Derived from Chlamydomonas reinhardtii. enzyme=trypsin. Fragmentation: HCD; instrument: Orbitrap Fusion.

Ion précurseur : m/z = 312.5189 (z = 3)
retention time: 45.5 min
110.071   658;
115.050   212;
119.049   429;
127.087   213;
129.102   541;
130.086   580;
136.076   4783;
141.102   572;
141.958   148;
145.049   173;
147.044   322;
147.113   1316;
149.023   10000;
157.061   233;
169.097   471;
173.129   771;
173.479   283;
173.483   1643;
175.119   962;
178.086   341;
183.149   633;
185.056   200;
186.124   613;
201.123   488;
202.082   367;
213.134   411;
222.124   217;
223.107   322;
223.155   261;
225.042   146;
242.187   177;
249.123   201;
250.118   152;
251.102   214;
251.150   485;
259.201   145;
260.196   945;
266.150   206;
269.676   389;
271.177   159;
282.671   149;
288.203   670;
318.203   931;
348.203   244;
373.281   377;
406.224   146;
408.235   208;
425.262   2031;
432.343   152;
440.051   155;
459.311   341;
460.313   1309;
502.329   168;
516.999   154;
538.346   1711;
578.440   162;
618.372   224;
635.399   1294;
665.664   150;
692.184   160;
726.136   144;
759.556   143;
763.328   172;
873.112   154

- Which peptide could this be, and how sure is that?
  SNVPLHLR
ID confidence: confident

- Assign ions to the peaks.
  y1 (175.119), y2 (288.203), y3 (425.262), y3^2 (213.134), y4 (538.346), y4^2 (269.676), y5 (635.399), y5^2 (318.203), b2 (202.082), y2-NH3 (271.177), y3-NH3 (408.235), y5-NH3 (618.372), b2-NH3 (185.056), internal PLH (348.203), immonium H (110.071)